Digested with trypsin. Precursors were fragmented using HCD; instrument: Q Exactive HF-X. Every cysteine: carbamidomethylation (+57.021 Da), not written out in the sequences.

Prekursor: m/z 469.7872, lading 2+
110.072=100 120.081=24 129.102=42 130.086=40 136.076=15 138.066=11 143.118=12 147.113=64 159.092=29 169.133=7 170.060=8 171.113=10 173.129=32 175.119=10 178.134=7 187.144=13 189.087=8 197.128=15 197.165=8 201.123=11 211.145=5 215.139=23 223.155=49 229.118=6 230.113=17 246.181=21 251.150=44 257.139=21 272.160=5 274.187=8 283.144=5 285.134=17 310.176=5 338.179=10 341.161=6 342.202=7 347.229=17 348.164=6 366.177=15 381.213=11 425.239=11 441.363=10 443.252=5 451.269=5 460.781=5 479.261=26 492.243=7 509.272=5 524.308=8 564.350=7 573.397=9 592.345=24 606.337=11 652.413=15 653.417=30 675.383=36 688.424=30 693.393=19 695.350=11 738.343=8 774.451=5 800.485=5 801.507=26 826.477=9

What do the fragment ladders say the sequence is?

For precursor m/z 469.7872 and charge 2+: neutral mass 937.560 Da.

y fragments, read from the C-terminus, starting with one water and one proton (19.018):
y1 147.113: +128.095 = K
y2 246.181: +99.068 = V
y3 347.229: +101.048 = T
y5 573.397: +226.168 = possibly L/I + L/I
y6 688.424: +115.027 = D
y7 801.507: +113.083 = L/I
Subtracting the last y ion from MH+: 137.06 = H

b ladder from the N-terminus, baseline proton = 1.007:
b2 251.150: +250.143 = a gap, perhaps H + L/I
b3 366.177: +115.027 = D
b4 479.261: +113.084 = L/I
b5 592.345: +113.084 = L/I
b6 693.393: +101.048 = T
MH+ - H2O - last b ion: 227.16 = a gap, perhaps K + V

The matching sequence is HLDLLTVK, which has a calculated mass of 937.560 Da. The ladders do not distinguish L from I.

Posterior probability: 99%
Marked peaks: 147.113 (y1 +K), 246.181 (y2 +V), 347.229 (y3 +T), 573.397 (y5 +LL), 688.424 (y6 +D), 801.507 (y7 +L), 251.150 (b2 +HL), 366.177 (b3 +D), 479.261 (b4 +L), 592.345 (b5 +L), 693.393 (b6 +T), 129.102 (y1-H2O), 130.086 (y1-NH3), 348.164 (b3-H2O), 675.383 (b6-H2O), 774.451 (b7-H2O), 223.155 (a2), 338.179 (a3), 451.269 (a4), 564.350 (a5), 460.781 (prec-H2O++), 173.129 (int. TV-CO), 187.144 (int. LT-CO), 197.128 (int. LT-H2O), 201.123 (int. TV), 215.139 (int. LT), 229.118 (int. LD), 342.202 (int. LDL), 443.252 (int. DLLT), 110.072 (immonium H)